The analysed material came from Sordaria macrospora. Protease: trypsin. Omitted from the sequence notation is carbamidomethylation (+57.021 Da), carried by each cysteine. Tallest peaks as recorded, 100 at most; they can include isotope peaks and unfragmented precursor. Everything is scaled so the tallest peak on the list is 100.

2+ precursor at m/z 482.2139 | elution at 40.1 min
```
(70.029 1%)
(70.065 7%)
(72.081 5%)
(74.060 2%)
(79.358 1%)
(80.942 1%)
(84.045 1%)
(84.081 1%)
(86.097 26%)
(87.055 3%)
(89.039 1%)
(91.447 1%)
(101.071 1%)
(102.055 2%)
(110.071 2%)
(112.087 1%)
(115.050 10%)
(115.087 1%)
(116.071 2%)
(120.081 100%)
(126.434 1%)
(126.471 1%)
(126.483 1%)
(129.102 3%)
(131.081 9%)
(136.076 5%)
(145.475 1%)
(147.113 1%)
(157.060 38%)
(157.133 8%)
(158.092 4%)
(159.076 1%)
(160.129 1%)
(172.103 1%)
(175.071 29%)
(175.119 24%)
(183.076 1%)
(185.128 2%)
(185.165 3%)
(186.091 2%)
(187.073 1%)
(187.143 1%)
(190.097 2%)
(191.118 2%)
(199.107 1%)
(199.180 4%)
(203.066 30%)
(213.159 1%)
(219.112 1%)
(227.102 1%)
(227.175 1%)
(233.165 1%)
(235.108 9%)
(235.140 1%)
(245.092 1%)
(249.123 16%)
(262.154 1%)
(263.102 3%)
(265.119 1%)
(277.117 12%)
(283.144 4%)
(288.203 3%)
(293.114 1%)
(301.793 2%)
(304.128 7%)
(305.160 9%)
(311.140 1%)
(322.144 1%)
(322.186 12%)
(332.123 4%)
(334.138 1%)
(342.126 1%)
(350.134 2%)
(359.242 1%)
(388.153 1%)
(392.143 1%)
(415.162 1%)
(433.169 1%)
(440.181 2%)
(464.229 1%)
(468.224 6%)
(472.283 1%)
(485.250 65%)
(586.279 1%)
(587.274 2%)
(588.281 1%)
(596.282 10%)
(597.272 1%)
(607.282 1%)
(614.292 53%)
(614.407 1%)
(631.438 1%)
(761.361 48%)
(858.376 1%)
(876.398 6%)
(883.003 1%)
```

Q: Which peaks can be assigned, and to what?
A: 84.045 -> E-18 immonium; 102.055 -> E immonium; 112.087 -> R-17 immonium; 120.081 -> F immonium; 136.076 -> Y immonium; 158.092 -> y1-17; 175.071 -> a2; 175.119 -> y1; 203.066 -> b2; 235.108 -> internal DF-28; 249.123 -> internal FE-28; 263.102 -> internal DF; 265.119 -> internal EY-28; 277.117 -> internal FE; 283.144 -> internal YF-28; 293.114 -> internal EY; 305.160 -> y2-17; 311.140 -> internal YF; 322.186 -> y2; 332.123 -> b3-18; 350.134 -> b3; 392.143 -> internal DFE; 440.181 -> internal FEY; 468.224 -> y3-17; 485.250 -> y3; 596.282 -> y4-18; 597.272 -> y4-17; 614.292 -> y4; 761.361 -> y5; 858.376 -> y6-18

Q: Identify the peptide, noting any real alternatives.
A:
1) SDFEYFR - confident, 99%

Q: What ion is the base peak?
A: m/z 120.081 represents F immonium, namely the immonium ion of phenylalanine.